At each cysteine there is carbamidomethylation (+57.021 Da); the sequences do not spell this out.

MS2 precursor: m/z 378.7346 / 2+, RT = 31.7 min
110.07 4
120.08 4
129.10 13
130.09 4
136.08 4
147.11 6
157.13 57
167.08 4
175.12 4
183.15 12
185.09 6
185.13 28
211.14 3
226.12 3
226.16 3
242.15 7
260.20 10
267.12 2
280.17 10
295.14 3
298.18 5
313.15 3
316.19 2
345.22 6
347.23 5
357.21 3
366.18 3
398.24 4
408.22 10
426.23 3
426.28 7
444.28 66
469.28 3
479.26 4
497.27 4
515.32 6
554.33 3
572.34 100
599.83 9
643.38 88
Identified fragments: 147.11 y(1), 260.20 y(2), 347.23 y(3), 444.28 y(4), 515.32 y(5), 572.34 y(6), 643.38 y(7), 185.13 b(2), 242.15 b(3), 497.27 b(6), 129.10 y(1)-H2O, 130.09 y(1)-NH3, 554.33 y(6)-H2O, 479.26 b(6)-H2O, 157.13 a(2), 469.28 a(6), 167.08 PS-H2O internal, 185.09 PS internal, 226.12 GAP internal, 280.17 PSL-H2O internal, 298.18 PSL internal, 313.15 GAPS internal
Call: LAGAPSLK
Probability: 99%
Lower-ranked matches: none close
Modifications: none
Theoretical neutral mass: 755.4541 Da
Backbone bonds with an ion: 7 of 7
Protein match: Centrosomal protein 43 (CEP43, O95684)
Location: 296-303
Protein's organism: Homo sapiens
Observed mass: 755.455 Da
Stretches of unproven order: none

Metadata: Taxon: Homo sapiens. Spectra were acquired by HCD fragmentation.